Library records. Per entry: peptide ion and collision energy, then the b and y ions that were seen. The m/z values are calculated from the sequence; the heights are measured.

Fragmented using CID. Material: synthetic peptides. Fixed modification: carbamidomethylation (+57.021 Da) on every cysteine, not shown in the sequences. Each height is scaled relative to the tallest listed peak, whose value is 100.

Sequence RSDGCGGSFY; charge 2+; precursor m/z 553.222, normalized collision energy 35
182.0812 33 y1
244.1404 1 b2
329.1496 35 y2
345.6348 6 b7^2
359.1674 4 b3
389.1508 3 b8^2
416.1816 9 y3
462.6851 27 b9^2
473.2031 4 y4
530.2245 14 y5
576.2195 16 b5
633.2409 10 b6
690.2552 17 y6
747.2767 3 y7
777.2944 54 b8
862.3036 2 y8
924.3629 100 b9

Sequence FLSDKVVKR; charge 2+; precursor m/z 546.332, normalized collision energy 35
175.1190 28 y1
261.1598 29 b2
296.1605 3 b5^2
303.2139 14 y2
315.2265 10 y5^2
348.1918 5 b3
372.7400 5 y6^2
402.2823 25 y3
416.2560 100 y7^2
459.2764 9 b8^2
463.2187 24 b4
472.7980 41 y8^2
501.3507 47 y4
591.3137 6 b5
629.4457 66 y5
690.3821 19 b6
744.4727 20 y6
789.4505 19 b7
831.5047 80 y7
917.5455 12 b8
944.5887 2 y8

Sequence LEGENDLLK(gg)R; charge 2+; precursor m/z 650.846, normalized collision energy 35
243.1339 10 b2
300.1554 3 b3
417.2568 30 y2
429.1980 4 b4
436.7511 6 y6^2
501.2724 4 y7^2
530.3409 100 y3
543.2409 3 b5
594.3044 42 y9^2
643.4250 18 y4
658.2679 2 b6
758.4519 16 y5
771.3519 4 b7
872.4948 28 y6
884.4360 6 b8
1001.5374 5 y7
1058.5588 37 y8
1126.5739 11 b9

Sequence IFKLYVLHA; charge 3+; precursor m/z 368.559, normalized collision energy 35
220.1368 2 y4^2
227.1139 3 y2
251.6730 3 b4^2
261.1598 4 b2
301.6685 3 y5^2
333.2047 6 b5^2
340.1979 14 y3
382.7389 2 b6^2
389.2547 2 b3
422.2580 26 y7^2
439.2664 15 y4
495.7922 100 y8^2
502.3388 2 b4
507.8104 4 b8^2
602.3297 5 y5
665.4021 3 b5
715.4138 9 y6

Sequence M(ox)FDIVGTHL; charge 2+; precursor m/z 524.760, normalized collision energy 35
269.1608 21 y2
295.1111 40 b2
320.1949 1 y6^2
370.2085 10 y3
377.7083 2 y7^2
410.1380 47 b3
427.2299 100 y4
451.2425 3 y8^2
459.2129 49 b8^2
622.2905 38 b5
639.3824 34 y6
679.3120 3 b6
754.4094 71 y7
780.3597 4 b7
901.4778 6 y8
917.4186 7 b8

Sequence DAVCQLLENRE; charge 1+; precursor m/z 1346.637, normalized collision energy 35
418.2045 4 y3
660.3311 1 y5
687.3130 2 b6
773.4152 2 y6
800.3971 1 b7
901.4738 2 y7
929.4397 1 b8
1061.5044 2 y8
1160.5729 2 y9
1199.5837 9 b10
1231.6100 100 y10

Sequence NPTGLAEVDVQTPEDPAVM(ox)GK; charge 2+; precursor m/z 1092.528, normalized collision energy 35
351.1697 7 y3
450.2381 3 y4
483.2562 4 b5
554.2933 16 b6
618.3279 46 y6
683.3359 11 b7
733.3549 10 y7
782.4043 20 b8
862.3975 2 y8
897.4312 18 b9
907.9457 1 y17^2
936.4564 7 y18^2
959.4503 100 y9
986.9802 7 y19^2
996.4996 34 b10
1035.5066 12 y20^2
1060.4979 64 y10
1124.5582 25 b11
1188.5565 21 y11
1225.6060 48 b12
1287.6249 16 y12
1402.6519 33 y13
1451.7013 6 b14
1501.7203 17 y14
1566.7281 24 b15
1630.7629 9 y15
1701.8000 6 y16
1734.8181 2 b17
1814.8840 2 y17
1833.8865 7 b18
1871.9055 3 y18
1980.9219 2 b19

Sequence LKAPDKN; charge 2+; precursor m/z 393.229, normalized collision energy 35
133.0608 4 y1
242.1863 37 b2
261.1557 4 y2
272.6399 1 y5^2
313.2234 13 b3
327.2027 2 b6^2
336.6874 19 y6^2
376.1827 11 y3
410.2762 2 b4
473.2354 34 y4
525.3031 9 b5
544.2725 100 y5
653.3981 11 b6
672.3675 3 y6

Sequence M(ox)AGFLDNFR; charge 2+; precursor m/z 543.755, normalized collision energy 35
175.1190 6 y1
219.0798 36 b2
276.1013 20 b3
322.1874 23 y2
332.6743 3 y5^2
406.2085 4 y6^2
423.1697 31 b4
434.7192 5 y7^2
436.2303 28 y3
470.2378 8 y8^2
536.2537 20 b5
551.2573 58 y4
651.2807 13 b6
664.3413 100 y5
765.3236 6 b7
811.4097 39 y6
868.4312 92 y7
912.3920 5 b8
939.4683 11 y8

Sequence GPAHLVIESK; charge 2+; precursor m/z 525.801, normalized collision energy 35
155.0815 4 b2
226.1186 10 b3
234.1448 28 y2
288.1736 3 y5^2
363.1874 37 y3
409.2320 9 b8^2
413.2451 75 y7^2
448.7636 16 y8^2
476.2715 62 y4
497.2900 43 y9^2
575.3399 72 y5
688.4240 100 y6
817.4567 14 b8
825.4828 24 y7
896.5200 14 y8
904.4887 6 b9

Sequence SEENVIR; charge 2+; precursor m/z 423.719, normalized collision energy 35
175.1190 12 y1
217.0819 45 b2
288.2030 24 y2
315.6821 2 y5^2
346.1245 13 b3
380.2034 4 y6^2
387.2714 9 y3
460.1674 3 b4
501.3144 22 y4
559.2358 11 b5
630.3569 100 y5
672.3199 7 b6

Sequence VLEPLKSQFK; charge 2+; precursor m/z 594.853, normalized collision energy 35
213.1598 20 b2
294.1812 8 y2
342.2024 10 b3
424.2554 25 y7^2
439.2551 1 b4
488.7767 20 y8^2
509.2718 13 y4
545.3188 15 y9^2
552.3392 4 b5
637.3668 7 y5
750.4509 4 y6
847.5036 100 y7
895.5247 3 b8
976.5462 23 y8
1042.5931 4 b9
1089.6302 1 y9